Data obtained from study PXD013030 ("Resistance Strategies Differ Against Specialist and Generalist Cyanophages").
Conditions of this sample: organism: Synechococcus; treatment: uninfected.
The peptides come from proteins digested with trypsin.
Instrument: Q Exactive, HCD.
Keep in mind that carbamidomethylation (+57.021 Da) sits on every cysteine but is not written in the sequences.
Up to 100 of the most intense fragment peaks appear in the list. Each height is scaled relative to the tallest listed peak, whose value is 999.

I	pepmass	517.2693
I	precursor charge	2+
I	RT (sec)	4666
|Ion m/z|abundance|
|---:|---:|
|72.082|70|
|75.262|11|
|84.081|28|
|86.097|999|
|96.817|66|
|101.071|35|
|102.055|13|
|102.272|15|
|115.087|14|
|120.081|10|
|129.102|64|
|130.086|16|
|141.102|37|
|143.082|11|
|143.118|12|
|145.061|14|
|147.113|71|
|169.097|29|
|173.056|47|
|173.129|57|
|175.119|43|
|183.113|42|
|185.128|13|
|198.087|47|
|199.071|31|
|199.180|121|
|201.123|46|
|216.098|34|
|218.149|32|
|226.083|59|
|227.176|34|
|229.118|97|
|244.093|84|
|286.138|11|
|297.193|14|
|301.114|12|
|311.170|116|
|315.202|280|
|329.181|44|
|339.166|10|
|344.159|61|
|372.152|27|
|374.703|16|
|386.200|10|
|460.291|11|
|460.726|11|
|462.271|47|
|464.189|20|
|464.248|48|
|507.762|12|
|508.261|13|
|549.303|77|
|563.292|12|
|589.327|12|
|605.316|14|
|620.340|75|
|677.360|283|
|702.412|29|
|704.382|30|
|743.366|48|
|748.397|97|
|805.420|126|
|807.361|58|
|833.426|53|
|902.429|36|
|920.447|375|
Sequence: LN(deam)GAGASFPAK, near certain, 99%
PTMs: deamidation on N2
Chemical formula: C46H72N12O15
Theoretical neutral mass: 1032.5240 Da
Mass error: +0.0 ppm
Matched intensity: 71%
Cleavages seen: 10 of 10
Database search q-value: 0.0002
Precursor neutral mass: 1032.524 Da
Residues the ladder does not order: none
Fragment annotation: 84.081 Imm-K-NH3; 86.097 Imm-L/I; 120.081 Imm-F; 129.102 y1-H2O; 130.086 y1-NH3; 141.102 int. PA-CO; 145.061 int. N(deam)G-CO; 147.113 y1; 169.097 int. PA; 173.056 int. N(deam)G; 198.087 int. GAS-H2O; 201.123 a2; 216.098 int. GAS; 218.149 y2; 229.118 b2; 244.093 int. N(deam)GA; 286.138 b3; 297.193 y3-H2O; 301.114 int. N(deam)GAG; 315.202 y3; 339.166 b4-H2O; 374.703 y8^2; 460.726 y10^2; 462.271 y4; 508.261 prec-H2O^2; 549.303 y5; 620.340 y6; 677.360 y7; 748.397 y8; 805.420 y9; 902.429 y10-H2O; 920.447 y10